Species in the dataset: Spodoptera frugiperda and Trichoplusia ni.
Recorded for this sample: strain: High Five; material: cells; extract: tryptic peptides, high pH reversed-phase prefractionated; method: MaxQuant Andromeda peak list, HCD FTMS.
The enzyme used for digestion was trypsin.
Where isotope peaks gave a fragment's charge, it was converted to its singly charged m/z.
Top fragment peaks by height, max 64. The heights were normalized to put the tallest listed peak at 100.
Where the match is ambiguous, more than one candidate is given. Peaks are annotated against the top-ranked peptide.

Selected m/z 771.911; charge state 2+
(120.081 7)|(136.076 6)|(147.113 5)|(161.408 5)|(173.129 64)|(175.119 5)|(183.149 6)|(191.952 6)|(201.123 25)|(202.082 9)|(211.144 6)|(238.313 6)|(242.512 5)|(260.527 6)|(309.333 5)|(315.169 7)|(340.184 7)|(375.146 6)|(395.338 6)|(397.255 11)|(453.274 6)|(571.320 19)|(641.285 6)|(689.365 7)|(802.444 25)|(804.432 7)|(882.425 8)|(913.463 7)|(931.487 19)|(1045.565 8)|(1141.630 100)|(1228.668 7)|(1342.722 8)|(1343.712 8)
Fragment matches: {"y1 +K": 147.11, "y3 +HL": 397.26, "y5 +YE": 689.37, "y6 +L": 802.44, "y7 +E": 931.49, "y9 +PL": 1141.63, "y9^2": 571.32, "y10 +S": 1228.67, "y11 +N": 1342.72, "b2 +SL": 201.12, "b3 +N": 315.17, "y7-18": 913.46, "a2": 173.13, "PL-28 internal": 183.15, "NS internal": 202.08, "PL internal": 211.14, "PLEL internal": 453.27, "immonium Y": 136.08}
Ranking:
1. SLNSPLELYEHLK 0.99
Modified residues: none
Elemental formula: C70H111N17O22
Calculated monoisotopic mass: 1541.8090 Da
Explained intensity: 77%
Source protein: Zinc finger protein Xfin-like (LOC113504581, A0A7E5WRG6)
Location: 1195-1207
Protein's organism: Trichoplusia ni
Neutral mass: 1541.807 Da
Stretches of unproven order: S1-L2, P5-L6, Y9-E10, H11-L12